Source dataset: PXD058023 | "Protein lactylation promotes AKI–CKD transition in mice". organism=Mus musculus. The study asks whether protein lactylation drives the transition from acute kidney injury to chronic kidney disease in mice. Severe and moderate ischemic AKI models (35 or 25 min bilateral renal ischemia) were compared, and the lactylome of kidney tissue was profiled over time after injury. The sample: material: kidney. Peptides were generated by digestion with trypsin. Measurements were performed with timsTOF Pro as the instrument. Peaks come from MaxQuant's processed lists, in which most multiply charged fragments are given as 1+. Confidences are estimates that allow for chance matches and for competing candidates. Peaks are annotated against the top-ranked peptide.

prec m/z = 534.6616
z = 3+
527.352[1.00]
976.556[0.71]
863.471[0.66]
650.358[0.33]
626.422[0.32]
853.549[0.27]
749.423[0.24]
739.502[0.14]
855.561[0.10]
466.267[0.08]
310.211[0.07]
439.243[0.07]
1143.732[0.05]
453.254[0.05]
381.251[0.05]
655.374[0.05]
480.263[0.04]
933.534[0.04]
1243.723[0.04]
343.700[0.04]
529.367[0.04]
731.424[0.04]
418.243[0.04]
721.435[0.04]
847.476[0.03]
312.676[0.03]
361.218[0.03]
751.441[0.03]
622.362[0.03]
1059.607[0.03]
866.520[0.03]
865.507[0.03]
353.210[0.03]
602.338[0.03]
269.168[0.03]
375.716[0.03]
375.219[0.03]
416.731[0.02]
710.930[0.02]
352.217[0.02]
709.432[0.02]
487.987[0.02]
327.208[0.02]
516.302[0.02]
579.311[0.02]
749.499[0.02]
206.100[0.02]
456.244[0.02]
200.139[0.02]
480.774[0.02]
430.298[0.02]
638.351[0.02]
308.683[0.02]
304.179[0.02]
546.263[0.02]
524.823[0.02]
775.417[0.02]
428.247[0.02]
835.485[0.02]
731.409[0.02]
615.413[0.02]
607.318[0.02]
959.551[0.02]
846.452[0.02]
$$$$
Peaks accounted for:
  430.298 y4
  527.352 y5
  626.422 y6
  739.502 y7
  853.549 y8
  709.432 y12++
  650.358 b5
  749.423 b6
  375.219 b6++
  863.471 b7
  976.556 b8
  200.139 y2-H2O
  304.179 b3-H2O
  731.424 b6-H2O
  846.452 b7-NH3
  480.263 b8-NH3++
  622.362 a5
  721.435 a6
  310.211 internal IVP
  381.251 internal PVIA
  428.247 internal NK[+86.0368]V
Likeliest peptide: AIHNK[+86.0368]VNIVPVIAK [fairly confident]
Modified residues: hydroxyisobutyrylation on K5
Formula: C74H128N20O19
Precursor error: -2.2 ppm
Backbone bonds with an ion: 7 of 13
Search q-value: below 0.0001
Protein match: Septin-2 (Septin2, P42208)